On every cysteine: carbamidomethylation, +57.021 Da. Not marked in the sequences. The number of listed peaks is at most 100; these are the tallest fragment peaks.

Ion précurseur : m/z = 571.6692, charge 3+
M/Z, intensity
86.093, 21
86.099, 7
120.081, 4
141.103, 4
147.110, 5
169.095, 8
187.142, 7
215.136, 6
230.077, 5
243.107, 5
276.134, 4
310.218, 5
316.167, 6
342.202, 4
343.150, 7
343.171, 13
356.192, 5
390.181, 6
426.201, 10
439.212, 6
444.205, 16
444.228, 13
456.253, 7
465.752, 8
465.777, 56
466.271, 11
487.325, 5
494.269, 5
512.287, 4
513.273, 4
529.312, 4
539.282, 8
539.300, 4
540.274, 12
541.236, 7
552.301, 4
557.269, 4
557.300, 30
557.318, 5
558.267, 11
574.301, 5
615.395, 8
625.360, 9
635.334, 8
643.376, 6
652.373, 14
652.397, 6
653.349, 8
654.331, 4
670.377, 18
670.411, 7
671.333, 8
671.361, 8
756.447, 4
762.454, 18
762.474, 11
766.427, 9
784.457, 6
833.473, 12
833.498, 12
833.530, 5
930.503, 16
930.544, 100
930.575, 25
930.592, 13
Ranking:
1. ITLNDLIPAFQNLLK	0.99
Modifications: none
Chemical formula: C80H133N19O22
Mass error: -0.9 ppm
Matched intensity: 54%
Backbone bonds with an ion: 8 of 14
Residues whose order the peaks leave open: I1-T2, L3-D5, F10-Q11, L13-K15
Peak annotations: 187.142 -> y3^2, 487.325 -> y4, 762.454 -> y6, 833.498 -> y7, 930.544 -> y8, 465.777 -> y8^2, 215.136 -> b2, 557.300 -> b5, 670.377 -> b6, 310.218 -> b3-H2O, 539.282 -> b5-H2O, 540.274 -> b5-NH3, 652.373 -> b6-H2O, 653.349 -> b6-NH3, 766.427 -> b7-NH3, 230.077 -> int(ND), 243.107 -> int(QN), 276.134 -> int(FQ), 316.167 -> int(PAF), 342.202 -> int(DLI), 356.192 -> int(QNL), 390.181 -> int(FQN), 444.228 -> int(PAFQ), 558.267 -> int(PAFQN), 86.099 -> immonium L/I, 120.081 -> immonium F

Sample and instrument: The sample was sourced from Homo sapiens. The sample: material: induced pluripotent stem cells; strain: 32R1-P32. Protease used: trypsin. These spectra were measured on TripleTOF 5600.